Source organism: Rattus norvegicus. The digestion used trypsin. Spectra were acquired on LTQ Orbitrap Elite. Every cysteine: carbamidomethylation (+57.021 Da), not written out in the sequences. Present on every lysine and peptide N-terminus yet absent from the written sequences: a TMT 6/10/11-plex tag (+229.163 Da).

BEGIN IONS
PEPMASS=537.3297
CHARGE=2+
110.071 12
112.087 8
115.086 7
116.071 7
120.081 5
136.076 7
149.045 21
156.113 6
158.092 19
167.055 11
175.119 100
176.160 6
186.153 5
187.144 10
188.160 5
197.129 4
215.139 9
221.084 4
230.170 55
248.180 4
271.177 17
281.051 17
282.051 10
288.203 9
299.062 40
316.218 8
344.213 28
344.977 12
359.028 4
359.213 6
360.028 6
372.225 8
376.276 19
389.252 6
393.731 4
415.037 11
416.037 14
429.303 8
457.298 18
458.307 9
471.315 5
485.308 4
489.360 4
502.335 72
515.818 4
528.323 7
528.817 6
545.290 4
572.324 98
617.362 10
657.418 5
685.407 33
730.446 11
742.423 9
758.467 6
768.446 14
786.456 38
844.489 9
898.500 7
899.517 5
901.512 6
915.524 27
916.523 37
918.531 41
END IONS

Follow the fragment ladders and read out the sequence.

The neutral mass is 1072.645 Da for the 2+ precursor at m/z 537.3297.

y series, read from the C-terminus, beginning at water plus a proton (19.018):
y1 175.119: +156.101 = R
y2 288.203: +113.084 = L/I
y3 389.252: +101.049 = T
y4 502.335: +113.083 = L/I
y5 617.362: +115.027 = D
y6 730.446: +113.084 = L/I
Delta mass, final y ion to intact peptide (MH+): 343.21 = N with the terminal +229.16

b ladder, read from the N-terminal end, beginning with a proton (1.007):
b1 344.213: +343.206 = N with the terminal +229.16
b2 457.298: +113.085 = L/I
b3 572.324: +115.026 = D
b4 685.407: +113.083 = L/I
b5 786.456: +101.049 = T
The last b ion falls 269.19 short of MH+ minus water, which corresponds to a gap that could be L/I + R

The spectrum matches NIDLTLR, whose calculated mass is 1072.644 Da. Telling L from I takes more than these masses.

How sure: 0.99
Peak assignments:
112.087	imm R-NH3
158.092	y1-NH3
175.119	y1
187.144	internal LT-CO
197.129	internal LT-H2O
215.139	internal LT
230.170	whole tag
271.177	y2-NH3
288.203	y2
316.218	a1
344.213	b1
372.225	y3-NH3
389.252	y3
429.303	a2
457.298	b2
485.308	y4-NH3
502.335	y4
528.323	parent-H2O++
528.817	parent-NH3++
572.324	b3
617.362	y5
657.418	a4
685.407	b4
730.446	y6
768.446	b5-H2O
786.456	b5